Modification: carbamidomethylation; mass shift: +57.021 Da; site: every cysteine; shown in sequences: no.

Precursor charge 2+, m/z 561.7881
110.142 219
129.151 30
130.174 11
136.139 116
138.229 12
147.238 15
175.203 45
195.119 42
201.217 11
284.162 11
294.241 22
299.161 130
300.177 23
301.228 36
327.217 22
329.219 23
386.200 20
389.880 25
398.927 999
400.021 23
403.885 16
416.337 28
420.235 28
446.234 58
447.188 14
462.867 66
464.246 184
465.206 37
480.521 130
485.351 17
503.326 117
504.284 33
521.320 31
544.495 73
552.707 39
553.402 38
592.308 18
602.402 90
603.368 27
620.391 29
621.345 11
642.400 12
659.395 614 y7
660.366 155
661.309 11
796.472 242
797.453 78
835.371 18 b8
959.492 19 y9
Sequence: YYHGVSGALR
Certainty: probable
Error: -0.1 ppm; Cleavages seen: 3 of 9; Residues the ladder does not order: Y2-H3, G4-A8, L9-R10

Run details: The sample: run type: standard. Peptides were fragmented with HCD. Material: synthetic peptides.